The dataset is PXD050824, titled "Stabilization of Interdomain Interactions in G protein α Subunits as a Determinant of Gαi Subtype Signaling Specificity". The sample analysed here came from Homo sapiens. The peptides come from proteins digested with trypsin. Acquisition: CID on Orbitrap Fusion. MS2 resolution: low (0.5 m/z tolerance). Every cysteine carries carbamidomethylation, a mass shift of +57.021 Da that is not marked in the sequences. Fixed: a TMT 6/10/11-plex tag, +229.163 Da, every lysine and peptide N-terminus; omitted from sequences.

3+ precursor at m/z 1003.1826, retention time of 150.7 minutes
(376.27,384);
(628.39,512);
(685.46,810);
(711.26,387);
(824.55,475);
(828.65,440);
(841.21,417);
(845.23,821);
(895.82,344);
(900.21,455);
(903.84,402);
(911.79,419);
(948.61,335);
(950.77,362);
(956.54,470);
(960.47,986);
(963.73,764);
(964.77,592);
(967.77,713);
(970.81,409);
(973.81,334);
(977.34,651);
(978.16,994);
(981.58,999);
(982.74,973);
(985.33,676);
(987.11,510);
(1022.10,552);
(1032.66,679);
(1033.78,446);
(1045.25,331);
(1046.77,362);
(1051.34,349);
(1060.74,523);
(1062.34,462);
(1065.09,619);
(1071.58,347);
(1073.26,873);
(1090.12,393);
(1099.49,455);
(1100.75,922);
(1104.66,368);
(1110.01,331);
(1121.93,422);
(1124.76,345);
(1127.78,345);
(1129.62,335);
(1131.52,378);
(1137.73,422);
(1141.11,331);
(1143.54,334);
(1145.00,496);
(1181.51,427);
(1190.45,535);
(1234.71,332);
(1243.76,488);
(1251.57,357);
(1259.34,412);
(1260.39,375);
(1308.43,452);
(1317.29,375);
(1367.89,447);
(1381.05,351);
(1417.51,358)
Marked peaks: 628.39: y6, 685.46: y7, 845.23: y8, 960.47: y9, 1129.62: b9, 1190.45: b20^2, 1367.89: b24^2, 1417.51: b25^2
Candidates, best first:
#1 LPLSASLAFSDLTEEMLDCGPSGLVR, 0.90
Mass error: +0.5 ppm | Explained intensity: 15% | Backbone bonds with an ion: 7 of 25 | From protein: Microtubule cross-linking factor 2 (MTCL2, O94964) | Position in protein: 191-216 | Species: Homo sapiens | Stretches of unproven order: L1-F9, S10-L17, P21-L24